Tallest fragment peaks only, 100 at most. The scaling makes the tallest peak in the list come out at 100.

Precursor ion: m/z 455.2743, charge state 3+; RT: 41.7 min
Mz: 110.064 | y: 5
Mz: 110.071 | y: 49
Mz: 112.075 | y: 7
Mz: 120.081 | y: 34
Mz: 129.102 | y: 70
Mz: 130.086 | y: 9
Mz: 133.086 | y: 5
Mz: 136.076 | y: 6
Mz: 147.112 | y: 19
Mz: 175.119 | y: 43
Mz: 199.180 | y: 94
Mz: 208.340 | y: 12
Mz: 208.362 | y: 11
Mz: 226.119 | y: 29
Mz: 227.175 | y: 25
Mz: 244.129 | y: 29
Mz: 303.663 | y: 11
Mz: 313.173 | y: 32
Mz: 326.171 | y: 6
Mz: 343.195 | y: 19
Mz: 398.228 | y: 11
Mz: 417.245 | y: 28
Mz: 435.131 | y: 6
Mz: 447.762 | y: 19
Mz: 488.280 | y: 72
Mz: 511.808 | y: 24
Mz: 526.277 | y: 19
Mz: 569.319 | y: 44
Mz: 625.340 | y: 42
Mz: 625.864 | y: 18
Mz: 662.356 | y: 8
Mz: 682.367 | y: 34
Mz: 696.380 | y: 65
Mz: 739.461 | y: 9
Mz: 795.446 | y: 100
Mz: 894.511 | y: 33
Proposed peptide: LLDKVVAHAIER
Probability correct: 0.99
Mods: none
Calculated monoisotopic mass: 1362.7983 Da
Explained intensity: 72%
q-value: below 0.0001
Precursor neutral mass: 1362.801 Da
Residues whose order the peaks leave open: I10-E11
What each peak is: 795.446 is y_7; 199.180 is a_2; 488.280 is y_4; 696.380 is y_6; 110.071 is imm H; 569.319 is y_10^2; 175.119 is y_1; 625.340 is y_5; 894.511 is y_8; 313.173 is y_5^2; 244.129 is internal-DK; 417.245 is y_3; 227.175 is b_2; 511.808 is y_9^2; 447.762 is y_8^2; 343.195 is internal-DKV; 625.864 is y_11^2; 398.228 is y_7^2; 739.461 is b_7

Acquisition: Source species: Burkholderia sp. H5.7(2011). Proteins were subjected to digestion with trypsin. Recorded on Q Exactive.